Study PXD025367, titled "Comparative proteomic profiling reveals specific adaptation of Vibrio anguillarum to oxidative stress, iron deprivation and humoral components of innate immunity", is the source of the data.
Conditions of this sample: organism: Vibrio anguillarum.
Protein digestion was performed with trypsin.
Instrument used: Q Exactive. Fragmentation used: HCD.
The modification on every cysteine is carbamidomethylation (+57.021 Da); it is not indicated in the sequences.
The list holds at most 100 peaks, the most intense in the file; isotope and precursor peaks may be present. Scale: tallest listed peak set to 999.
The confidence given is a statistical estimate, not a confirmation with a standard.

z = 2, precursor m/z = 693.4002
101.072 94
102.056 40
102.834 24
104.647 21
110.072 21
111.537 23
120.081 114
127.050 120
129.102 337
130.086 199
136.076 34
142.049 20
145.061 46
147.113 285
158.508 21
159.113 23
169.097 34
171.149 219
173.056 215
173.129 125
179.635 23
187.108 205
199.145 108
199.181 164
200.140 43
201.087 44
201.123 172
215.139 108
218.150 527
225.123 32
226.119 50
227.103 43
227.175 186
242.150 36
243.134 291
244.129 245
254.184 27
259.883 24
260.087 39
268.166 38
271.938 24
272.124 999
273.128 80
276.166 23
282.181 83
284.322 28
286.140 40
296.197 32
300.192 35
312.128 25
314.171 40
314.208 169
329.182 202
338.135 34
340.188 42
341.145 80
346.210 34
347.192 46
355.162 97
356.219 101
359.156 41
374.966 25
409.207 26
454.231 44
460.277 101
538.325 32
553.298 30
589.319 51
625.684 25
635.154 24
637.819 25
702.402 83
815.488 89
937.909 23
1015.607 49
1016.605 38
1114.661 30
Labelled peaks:
Imm-E 102.06
y1-H2O 129.10
y1-NH3 130.09
a2 145.06
y1 147.11
internal VS-CO 159.11
internal VS-H2O 169.10
internal VV-CO 171.15
b2 173.06
internal VS 187.11
internal VV 199.15
internal IL-CO 199.18
y2-H2O 200.14
internal Q(deam)A 201.09
y2-NH3 201.12
internal LE-CO 215.14
y2 218.15
internal LE-H2O 225.12
internal IL 227.18
internal LE 243.13
a3 244.13
b3 272.12
b3 M+1 273.13
internal VSI-H2O 282.18
internal SIL-H2O 296.20
internal VSI 300.19
internal DVV 314.17
internal SIL 314.21
y3-H2O 329.18
y3 347.19
internal LLE 356.22
y4 460.28
b6-H2O 553.30
y5 589.32
y6 702.40
y7 815.49
y9 1015.61
y9 M+1 1016.61
Plausible peptides:
1. GDVVSILLELQ(deam)AK 0.99
Precursor error: +3.2 ppm; Bond coverage: 10 of 12; Precursor neutral mass: 1384.786 Da